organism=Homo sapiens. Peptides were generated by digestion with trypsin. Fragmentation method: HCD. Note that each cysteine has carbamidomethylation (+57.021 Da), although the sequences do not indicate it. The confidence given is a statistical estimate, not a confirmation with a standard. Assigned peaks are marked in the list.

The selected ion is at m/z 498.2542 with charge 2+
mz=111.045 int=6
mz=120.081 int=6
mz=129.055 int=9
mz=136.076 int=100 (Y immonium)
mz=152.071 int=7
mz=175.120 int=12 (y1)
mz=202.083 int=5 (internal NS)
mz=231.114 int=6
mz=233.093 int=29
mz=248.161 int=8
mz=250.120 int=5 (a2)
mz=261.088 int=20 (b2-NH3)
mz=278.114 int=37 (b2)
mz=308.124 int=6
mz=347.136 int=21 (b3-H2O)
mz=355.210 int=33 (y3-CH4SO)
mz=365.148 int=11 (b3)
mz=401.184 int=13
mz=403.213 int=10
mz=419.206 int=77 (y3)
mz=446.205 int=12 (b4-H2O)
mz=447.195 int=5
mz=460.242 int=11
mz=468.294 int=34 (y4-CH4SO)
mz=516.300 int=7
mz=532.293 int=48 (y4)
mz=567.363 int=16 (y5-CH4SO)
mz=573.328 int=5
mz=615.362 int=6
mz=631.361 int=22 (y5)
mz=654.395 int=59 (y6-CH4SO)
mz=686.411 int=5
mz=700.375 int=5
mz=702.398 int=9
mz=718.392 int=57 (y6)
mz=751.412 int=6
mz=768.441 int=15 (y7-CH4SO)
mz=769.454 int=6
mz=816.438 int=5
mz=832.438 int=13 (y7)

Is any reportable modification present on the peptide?
Yes. Modification entry: oxidation on M7.

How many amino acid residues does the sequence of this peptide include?
Its length is 8 residues.

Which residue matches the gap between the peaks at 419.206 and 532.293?
The gap equals 113.087 and corresponds to leucine or isoleucine (L/I), which has a residue mass of 113.084.

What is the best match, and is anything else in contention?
{"YNSVIPM[Oxidation]R": 0.99}

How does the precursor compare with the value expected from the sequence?
The mass error is +3.3 ppm, as the calculated m/z is 498.2526.

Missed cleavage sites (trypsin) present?
Missed sites: 0.

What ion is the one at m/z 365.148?
m/z 365.148 is b3: the first 3 residues (YNS), charge 1+.

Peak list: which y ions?
y1, y3, y4, y5, y6 and y7.